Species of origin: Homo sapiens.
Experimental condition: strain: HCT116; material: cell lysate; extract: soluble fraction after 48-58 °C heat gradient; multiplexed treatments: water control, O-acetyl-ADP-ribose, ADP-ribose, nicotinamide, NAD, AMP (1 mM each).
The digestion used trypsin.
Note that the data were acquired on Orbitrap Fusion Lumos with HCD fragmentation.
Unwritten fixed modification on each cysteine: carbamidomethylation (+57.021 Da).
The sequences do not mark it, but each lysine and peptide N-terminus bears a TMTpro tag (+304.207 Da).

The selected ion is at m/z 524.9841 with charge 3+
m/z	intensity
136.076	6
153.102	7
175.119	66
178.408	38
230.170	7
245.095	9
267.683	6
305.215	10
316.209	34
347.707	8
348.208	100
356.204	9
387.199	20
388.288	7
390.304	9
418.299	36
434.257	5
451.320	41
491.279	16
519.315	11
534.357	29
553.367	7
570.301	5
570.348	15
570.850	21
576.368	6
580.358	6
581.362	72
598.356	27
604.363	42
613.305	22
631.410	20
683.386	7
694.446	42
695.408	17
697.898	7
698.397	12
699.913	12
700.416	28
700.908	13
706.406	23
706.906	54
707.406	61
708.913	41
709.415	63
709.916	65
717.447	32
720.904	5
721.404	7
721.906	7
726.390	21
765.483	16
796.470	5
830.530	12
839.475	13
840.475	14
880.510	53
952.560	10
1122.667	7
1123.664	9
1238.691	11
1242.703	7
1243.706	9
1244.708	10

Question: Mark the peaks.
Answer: y1 at 175.12, y3 at 387.20, y10^2+ at 570.35, b1 at 434.26, b2 at 491.28, b3 at 604.36, b4 at 717.45, b5 at 830.53, b10^2+ at 699.91, y5-17 at 613.31, y6-17 at 726.39, y7-17 at 839.48, y8-17 at 952.56, y10-17 at 1122.67, a3 at 576.37, intact tag at 305.22, y10^2+ 13C at 570.85, y7-17 13C at 840.48, y10-17 13C at 1123.66

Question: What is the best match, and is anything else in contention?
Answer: EGLLLLSRPDR, very strong, 99%

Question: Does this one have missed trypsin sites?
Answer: None.

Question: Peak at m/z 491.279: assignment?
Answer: m/z 491.279 corresponds to b2, i.e. the first 2 residues (EG), charge 1+.

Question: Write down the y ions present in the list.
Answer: y1, y3 and y10.